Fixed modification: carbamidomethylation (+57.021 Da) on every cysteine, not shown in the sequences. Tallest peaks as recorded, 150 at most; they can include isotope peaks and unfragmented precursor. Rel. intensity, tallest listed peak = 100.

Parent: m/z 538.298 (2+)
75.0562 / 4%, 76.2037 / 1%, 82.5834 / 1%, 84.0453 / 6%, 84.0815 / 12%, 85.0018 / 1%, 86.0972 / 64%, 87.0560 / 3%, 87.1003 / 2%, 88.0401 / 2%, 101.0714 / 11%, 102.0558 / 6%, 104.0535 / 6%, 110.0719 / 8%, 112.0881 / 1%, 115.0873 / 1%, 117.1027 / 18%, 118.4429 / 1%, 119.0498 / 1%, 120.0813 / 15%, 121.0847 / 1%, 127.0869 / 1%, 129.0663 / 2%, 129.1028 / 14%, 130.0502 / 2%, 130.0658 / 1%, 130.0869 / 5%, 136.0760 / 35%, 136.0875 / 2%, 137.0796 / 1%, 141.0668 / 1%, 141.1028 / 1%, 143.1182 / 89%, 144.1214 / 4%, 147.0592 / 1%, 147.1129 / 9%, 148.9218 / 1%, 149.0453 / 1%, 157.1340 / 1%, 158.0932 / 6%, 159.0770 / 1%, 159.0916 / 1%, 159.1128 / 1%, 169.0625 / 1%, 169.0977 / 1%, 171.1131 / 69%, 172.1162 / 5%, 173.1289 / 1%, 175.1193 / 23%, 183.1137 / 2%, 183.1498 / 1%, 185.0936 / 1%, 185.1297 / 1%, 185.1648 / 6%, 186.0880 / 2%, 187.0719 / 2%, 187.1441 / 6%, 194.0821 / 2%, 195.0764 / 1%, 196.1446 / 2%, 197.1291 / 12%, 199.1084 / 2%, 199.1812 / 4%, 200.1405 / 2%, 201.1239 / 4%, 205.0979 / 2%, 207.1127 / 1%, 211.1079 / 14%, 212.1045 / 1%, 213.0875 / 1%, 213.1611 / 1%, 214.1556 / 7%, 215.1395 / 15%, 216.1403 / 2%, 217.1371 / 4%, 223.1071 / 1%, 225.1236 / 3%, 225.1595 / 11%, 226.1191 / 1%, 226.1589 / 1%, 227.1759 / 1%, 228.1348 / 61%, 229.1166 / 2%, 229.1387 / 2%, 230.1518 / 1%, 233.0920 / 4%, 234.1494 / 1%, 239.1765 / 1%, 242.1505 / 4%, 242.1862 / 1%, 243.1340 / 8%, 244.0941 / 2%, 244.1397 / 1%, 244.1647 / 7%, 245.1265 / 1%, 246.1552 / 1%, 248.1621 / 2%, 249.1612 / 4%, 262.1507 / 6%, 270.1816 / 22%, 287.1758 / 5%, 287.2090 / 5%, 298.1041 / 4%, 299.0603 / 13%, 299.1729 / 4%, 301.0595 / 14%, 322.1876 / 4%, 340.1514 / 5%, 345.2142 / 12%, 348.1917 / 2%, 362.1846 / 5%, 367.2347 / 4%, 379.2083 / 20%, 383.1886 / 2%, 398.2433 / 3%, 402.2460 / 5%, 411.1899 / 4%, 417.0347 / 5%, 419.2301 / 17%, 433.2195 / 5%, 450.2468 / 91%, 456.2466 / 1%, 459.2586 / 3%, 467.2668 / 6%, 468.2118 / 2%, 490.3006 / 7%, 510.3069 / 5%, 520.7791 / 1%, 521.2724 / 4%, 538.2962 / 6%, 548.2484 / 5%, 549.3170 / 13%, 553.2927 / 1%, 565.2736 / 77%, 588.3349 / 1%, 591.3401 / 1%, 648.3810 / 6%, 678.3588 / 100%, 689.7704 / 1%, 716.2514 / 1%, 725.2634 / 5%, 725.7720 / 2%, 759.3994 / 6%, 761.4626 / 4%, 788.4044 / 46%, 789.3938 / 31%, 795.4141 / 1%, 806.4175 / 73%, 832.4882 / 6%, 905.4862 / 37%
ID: GIVQIDAGFR
Est. probability: 0.99
Modified residues: none; Elemental formula: C48H78N14O14; Monoisotopic mass: 1074.5822 Da; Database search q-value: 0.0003; From protein: Glycosyl transferase family 1 domain-containing protein (SMACR_05699, A0A8S8ZNX9); Measured neutral mass: 1074.581 Da
Interpreted peaks: 84.05 = Q-NH3 immonium; 86.10 = L/I immonium; 87.10 = L/I immonium isotope; 88.04 = D immonium; 101.07 = Q immonium; 112.09 = R-NH3 immonium; 120.08 = F immonium; 121.08 = F immonium isotope; 129.07 = int(AG); 143.12 = a2; 144.12 = a2 isotope; 158.09 = y1-NH3; 159.08 = int(DA-CO); 171.11 = b2; 172.12 = b2 isotope; 175.12 = y1; 185.16 = int(IV-CO); 187.07 = int(DA); 200.14 = int(VQ-CO); 201.12 = int(ID-CO); 205.10 = int(GF); 213.16 = int(IV); 214.16 = int(QI-CO); 228.13 = int(VQ); 229.12 = int(ID); 229.14 = int(VQ) isotope; 242.15 = int(QI); 242.19 = a3; 244.09 = int(DAG); 270.18 = b3; 322.19 = y2; 362.18 = y3-NH3; 379.21 = y3; 398.24 = b4; 433.22 = y4-NH3; 450.25 = y4; 456.25 = int(VQID); 538.30 = precursor^2; 548.25 = y5-NH3; 565.27 = y5; 678.36 = y6; 788.40 = y7-H2O; 789.39 = y7-NH3; 806.42 = y7; 905.49 = y8

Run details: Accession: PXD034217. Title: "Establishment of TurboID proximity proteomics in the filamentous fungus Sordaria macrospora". Sample origin: Sordaria macrospora. The proteins underwent trypsin digestion. The instrument was Q Exactive HF. Fragment m/z values are singly charged equivalents where a charge could be assigned, and as recorded otherwise.